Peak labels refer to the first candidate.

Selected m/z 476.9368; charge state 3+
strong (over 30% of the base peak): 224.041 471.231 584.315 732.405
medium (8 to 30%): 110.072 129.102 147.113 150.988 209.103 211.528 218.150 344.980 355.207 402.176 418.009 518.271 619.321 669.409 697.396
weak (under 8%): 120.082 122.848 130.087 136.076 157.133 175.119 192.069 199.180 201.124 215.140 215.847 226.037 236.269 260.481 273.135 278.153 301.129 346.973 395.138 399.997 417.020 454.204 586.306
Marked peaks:
ion	m/z
immonium H	110.072
y1-H2O	129.102
y1-NH3	130.087
immonium Y	136.076
y1	147.113
y2-NH3	201.124
internal HA	209.103
internal IT	215.140
y2	218.150
internal YH-CO	273.135
internal YH	301.129
y3	355.207
internal TYH	402.176
b5-NH3	454.204
b5	471.231
y4	518.271
b6	584.315
y5	619.321
a7	669.409
b7	697.396
y6	732.405
Best match: RAGADLIITYHAK
Chance of being right: 0.99
Other candidates: none
Modified residues: none | Formula: C64H105N19O18 | Theoretical neutral mass: 1427.7885 Da | Matched intensity: 72% | Cleavages seen: 8 of 12 | From protein: Delta-aminolevulinic acid dehydratase (hemB, P30950) | Species: Bacillus subtilis

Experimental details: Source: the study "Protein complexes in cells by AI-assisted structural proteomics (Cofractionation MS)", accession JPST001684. The material is from Bacillus subtilis subsp. subtilis str. 168. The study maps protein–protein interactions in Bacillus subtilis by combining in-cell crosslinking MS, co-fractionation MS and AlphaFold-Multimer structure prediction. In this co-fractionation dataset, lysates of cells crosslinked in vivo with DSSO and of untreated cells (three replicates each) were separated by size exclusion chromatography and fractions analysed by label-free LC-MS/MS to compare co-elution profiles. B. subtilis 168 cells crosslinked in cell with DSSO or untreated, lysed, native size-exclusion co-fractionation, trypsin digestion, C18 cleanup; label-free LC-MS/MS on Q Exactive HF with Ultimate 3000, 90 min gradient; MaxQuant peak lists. Sample details: strain: 168. For digestion, trypsin was used.